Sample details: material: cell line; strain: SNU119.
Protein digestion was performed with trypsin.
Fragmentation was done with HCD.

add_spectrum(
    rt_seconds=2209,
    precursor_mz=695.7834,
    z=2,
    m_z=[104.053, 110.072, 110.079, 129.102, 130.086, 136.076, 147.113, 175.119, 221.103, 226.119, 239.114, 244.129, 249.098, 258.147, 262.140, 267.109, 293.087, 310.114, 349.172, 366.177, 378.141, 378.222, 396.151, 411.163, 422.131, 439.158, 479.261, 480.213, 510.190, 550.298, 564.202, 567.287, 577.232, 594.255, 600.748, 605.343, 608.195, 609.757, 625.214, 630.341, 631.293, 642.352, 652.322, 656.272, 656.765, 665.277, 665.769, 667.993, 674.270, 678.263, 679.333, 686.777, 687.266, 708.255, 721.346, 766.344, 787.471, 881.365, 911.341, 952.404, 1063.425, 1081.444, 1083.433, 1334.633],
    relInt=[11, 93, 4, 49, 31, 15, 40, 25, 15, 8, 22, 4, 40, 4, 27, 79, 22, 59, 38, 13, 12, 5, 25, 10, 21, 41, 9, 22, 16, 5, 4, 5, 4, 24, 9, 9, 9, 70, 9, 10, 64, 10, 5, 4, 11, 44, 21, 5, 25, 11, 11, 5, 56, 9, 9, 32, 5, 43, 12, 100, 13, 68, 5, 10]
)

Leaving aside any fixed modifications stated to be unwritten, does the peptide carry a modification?
Affirmative: carbamylation on the N-terminus.

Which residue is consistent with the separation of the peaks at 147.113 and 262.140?
The two peaks differ by 115.027; this matches aspartate (D), residue mass 115.027.

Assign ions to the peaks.
147.113	y1
262.140	y2
349.172	y3
480.213	y4
594.255	y5
766.344	y7
881.365	y8
952.404	y9
1081.444	y10
609.757	y11(2+)
310.114	b2
439.158	b3
510.190	b4
625.214	b5
911.341	b8
129.102	y1-H2O
130.086	y1-NH3
244.129	y2-H2O
577.232	y5-NH3
1063.425	y10-H2O
600.748	y11-H2O(2+)
708.255	b6-H2O
411.163	a3
686.777	precursor-H2O(2+)
687.266	precursor-NH3(2+)
239.114	int(HE-CO)
249.098	int(HE-H2O)
267.109	int(HE)
104.053	immonium M
110.072	immonium H

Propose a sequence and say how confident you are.
1) [+43.0058]-EHEADTANMSDK (firm, 99%)